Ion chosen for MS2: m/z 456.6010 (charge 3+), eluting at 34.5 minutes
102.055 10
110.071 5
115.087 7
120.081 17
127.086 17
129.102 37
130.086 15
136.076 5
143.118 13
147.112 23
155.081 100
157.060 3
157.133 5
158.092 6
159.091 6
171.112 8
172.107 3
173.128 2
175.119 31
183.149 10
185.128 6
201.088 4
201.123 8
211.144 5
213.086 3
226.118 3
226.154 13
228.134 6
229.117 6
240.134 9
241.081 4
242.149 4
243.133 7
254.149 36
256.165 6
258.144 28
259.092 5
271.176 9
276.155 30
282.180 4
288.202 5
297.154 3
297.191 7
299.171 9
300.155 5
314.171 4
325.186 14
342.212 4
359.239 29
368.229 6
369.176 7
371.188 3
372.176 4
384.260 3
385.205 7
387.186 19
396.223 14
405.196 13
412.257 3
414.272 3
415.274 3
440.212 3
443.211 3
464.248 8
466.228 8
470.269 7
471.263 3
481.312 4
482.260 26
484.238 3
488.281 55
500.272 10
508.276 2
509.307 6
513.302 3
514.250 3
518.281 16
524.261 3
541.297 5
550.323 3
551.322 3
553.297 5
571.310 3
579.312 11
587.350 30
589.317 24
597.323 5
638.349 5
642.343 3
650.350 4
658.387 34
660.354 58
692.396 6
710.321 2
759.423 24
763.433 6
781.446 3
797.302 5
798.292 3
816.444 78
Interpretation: EEKLPIAVEALR
Estimated confidence: high, 99%
Other contenders: n/a
Modified residues: none | Molecular formula: C61H106N16O19 | Calculated mass: 1366.7820 Da | Precursor error: -0.6 ppm | Backbone bonds with an ion: 10 of 11 | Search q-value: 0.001 | Observed mass: 1366.781 Da
Assignments:
m/z 175.119: y1
m/z 288.202: y2
m/z 359.239: y3
m/z 488.281: y4
m/z 587.350: y5
m/z 658.387: y6
m/z 259.092: b2
m/z 387.186: b3
m/z 500.272: b4
m/z 597.323: b5
m/z 781.446: b7
m/z 158.092: y1-NH3
m/z 271.176: y2-NH3
m/z 342.212: y3-NH3
m/z 470.269: y4-H2O
m/z 241.081: b2-H2O
m/z 369.176: b3-H2O
m/z 482.260: b4-H2O
m/z 579.312: b5-H2O
m/z 692.396: b6-H2O
m/z 763.433: b7-H2O
m/z 102.055: a1
m/z 282.180: internal-PIA
m/z 300.155: internal-AVE
m/z 314.171: internal-EAL

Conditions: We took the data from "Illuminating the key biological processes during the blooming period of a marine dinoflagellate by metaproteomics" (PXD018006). organism=Prorocentrum donghaiense. Sample conditions: material: cells (field phytoplankton); setting: coastal sea, dinoflagellate bloom area; extract: tryptic peptides, high-pH reversed-phase fraction. Digestion of the proteins employed trypsin. MS instrument: Q Exactive HF | fragmentation: HCD.